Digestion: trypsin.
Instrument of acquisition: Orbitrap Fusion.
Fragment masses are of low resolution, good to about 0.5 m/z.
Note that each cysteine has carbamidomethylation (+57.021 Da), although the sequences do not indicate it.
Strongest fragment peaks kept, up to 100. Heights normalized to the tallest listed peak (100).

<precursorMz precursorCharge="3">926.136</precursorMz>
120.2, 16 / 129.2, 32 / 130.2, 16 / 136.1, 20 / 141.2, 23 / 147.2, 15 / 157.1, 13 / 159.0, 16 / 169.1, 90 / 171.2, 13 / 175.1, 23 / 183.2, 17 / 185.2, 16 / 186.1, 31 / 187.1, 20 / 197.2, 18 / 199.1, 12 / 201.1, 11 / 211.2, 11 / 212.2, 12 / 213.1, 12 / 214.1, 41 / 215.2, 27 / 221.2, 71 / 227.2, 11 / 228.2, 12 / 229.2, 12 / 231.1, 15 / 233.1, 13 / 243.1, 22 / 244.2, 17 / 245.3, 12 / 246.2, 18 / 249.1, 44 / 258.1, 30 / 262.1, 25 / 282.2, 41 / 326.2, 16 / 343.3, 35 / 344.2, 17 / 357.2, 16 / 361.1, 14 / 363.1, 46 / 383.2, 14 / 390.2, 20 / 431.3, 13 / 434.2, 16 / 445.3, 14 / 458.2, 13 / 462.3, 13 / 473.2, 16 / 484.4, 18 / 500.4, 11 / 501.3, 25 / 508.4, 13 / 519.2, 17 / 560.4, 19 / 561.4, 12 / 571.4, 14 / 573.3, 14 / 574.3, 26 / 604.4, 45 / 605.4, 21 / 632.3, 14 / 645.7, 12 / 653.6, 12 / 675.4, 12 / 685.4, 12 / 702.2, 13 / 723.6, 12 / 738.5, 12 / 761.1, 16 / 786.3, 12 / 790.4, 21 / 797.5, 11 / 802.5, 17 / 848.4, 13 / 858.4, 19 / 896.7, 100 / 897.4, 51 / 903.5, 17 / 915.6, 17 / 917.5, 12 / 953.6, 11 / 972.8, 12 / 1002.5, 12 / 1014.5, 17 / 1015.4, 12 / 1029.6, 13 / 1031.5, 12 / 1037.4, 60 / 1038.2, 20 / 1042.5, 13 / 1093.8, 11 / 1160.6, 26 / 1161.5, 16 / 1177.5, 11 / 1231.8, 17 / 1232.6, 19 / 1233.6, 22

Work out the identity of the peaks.
896.7 (y15++) | 221.2 (a2) | 1037.4 (y18++) | 363.1 (b3) | 249.1 (b2) | 129.2 (y1-H2O) | 574.3 (b5-NH3) | 1160.6 (y10) | 790.4 (y7) | 136.1 (imm Y) | 560.4 (y5) | 246.2 (y2) | 903.5 (y8) | 1161.5 (y10 isotope) | 120.2 (imm F) | 147.2 (y1) | 231.1 (b2-H2O) | 445.3 (b4-NH3) | 462.3 (b4) | 431.3 (y4) | 702.2 (y12++) | 1031.5 (y9) | 229.2 (y2-NH3) | 228.2 (y2-H2O) | 675.4 (y6) | 1093.8 (y19++)

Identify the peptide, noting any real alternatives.
TFNVEIPAIPYEELEKLDDEGQVK, secure

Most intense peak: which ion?
The peak at m/z 896.7 is the ion y15++, which here means the last 15 residues (PYEELEKLDDEGQVK), charge 2+.

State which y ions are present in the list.
y1, y2, y4, y5, y6, y7, y8, y9, y10, y12, y15, y18 and y19.

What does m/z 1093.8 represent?
m/z 1093.8 corresponds to y19++, i.e. the last 19 residues (IPAIPYEELEKLDDEGQVK), charge 2+.